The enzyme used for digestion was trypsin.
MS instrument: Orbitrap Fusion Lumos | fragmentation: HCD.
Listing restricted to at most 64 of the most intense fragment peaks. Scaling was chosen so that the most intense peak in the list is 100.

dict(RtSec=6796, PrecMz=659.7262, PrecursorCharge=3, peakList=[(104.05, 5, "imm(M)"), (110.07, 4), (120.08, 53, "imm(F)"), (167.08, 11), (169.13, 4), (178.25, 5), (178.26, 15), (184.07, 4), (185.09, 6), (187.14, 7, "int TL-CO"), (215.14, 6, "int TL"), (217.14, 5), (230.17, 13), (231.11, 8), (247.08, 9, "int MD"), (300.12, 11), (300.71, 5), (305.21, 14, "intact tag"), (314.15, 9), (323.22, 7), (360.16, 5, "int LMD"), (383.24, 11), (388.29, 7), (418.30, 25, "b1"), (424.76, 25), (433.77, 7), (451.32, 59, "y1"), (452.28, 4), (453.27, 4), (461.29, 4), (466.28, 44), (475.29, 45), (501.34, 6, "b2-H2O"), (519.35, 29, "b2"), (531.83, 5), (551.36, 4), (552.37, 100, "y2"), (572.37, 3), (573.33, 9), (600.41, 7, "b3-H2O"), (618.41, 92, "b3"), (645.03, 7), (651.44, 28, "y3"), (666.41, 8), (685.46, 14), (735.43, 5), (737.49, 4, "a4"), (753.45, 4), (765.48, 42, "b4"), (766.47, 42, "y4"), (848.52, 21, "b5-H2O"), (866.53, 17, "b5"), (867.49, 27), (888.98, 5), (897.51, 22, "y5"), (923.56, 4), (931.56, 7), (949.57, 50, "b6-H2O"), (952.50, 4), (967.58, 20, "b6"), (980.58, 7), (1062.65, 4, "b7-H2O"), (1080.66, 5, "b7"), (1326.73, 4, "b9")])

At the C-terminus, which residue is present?
Residue: lysine (K).

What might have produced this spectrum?
1) [TMTpro]-LTVFTTLMDVTK[TMTpro] (0.99)

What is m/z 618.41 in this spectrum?
Assignment for m/z 618.41: b3, i.e. the first 3 residues (LTV), charge 1+.